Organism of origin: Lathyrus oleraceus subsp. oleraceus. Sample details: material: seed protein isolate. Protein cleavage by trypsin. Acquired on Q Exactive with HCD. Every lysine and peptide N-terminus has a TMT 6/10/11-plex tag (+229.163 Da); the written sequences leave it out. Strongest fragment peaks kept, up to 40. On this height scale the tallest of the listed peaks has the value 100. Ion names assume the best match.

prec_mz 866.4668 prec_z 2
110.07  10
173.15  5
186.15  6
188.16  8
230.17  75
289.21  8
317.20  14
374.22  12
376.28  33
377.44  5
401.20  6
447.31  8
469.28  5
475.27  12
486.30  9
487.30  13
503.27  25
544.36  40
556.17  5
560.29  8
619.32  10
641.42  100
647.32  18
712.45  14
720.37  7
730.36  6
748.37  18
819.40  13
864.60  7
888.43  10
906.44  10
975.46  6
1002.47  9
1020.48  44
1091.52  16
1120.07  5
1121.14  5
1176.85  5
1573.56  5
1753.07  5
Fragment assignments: 376.28 is y1; 447.31 is y2; 544.36 is y3; 641.42 is y4; 712.45 is y5; 317.20 is b1; 374.22 is b2; 503.27 is b3; 560.29 is b4; 647.32 is b5; 748.37 is b6; 819.40 is b7; 906.44 is b8; 1020.48 is b9; 1091.52 is b10; 730.36 is b6-H2O; 888.43 is b8-H2O; 1002.47 is b9-H2O; 289.21 is a1; 475.27 is a3; 619.32 is a5; 720.37 is a6; 230.17 is intact tag
Suggested sequence: SGEGSTASNAPPAK - secure
Mods: only the fixed ones
Elemental formula: C67[13C]8H124N18[15N]2O26
Bonds covered: 13 of 13
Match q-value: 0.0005
Organism: Pisum sativum
Neutral mass: 1730.919 Da
Order not shown by the fragments: none